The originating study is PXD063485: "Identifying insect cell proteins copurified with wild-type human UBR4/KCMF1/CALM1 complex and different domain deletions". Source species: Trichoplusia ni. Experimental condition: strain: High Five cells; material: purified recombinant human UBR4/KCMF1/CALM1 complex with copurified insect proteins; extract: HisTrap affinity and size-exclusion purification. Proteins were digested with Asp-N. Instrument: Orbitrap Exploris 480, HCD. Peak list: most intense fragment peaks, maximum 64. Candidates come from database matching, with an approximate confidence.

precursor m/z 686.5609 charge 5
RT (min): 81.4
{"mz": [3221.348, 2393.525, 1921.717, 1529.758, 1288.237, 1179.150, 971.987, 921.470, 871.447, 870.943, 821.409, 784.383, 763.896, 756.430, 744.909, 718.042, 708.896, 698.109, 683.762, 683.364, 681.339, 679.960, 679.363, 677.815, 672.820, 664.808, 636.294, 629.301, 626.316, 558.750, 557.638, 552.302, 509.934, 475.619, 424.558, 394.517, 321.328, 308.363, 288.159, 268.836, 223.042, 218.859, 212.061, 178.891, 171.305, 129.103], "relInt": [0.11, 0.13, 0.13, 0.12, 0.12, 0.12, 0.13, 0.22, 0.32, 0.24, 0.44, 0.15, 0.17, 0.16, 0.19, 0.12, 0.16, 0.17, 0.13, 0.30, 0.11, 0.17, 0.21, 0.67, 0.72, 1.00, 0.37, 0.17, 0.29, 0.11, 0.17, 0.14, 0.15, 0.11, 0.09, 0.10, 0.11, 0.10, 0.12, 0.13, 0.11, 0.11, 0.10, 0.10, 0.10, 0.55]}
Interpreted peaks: 626.316 -> y5, 784.383 -> y7 +SA, 763.896 -> y14++, 821.409 -> y15++ +D, 870.943 -> y16++ +V, 921.470 -> y17++ +T, 971.987 -> y18++ +T, 756.430 -> b7, 129.103 -> y1-H2O, 871.447 -> y16++ iso1
Best candidate: DGKKVIDTTKDTLATTVDNTKKAAESAYNTTK (prob. 90%)
PTMs: none | Theoretical neutral mass: 3427.7682 Da | Mass error: -0.0 ppm | Bonds covered: 8 of 31 | Species: Trichoplusia ni | Residues whose order the peaks leave open: D1-D7, T8-A14, N19-E25, S26-A27, Y28-K32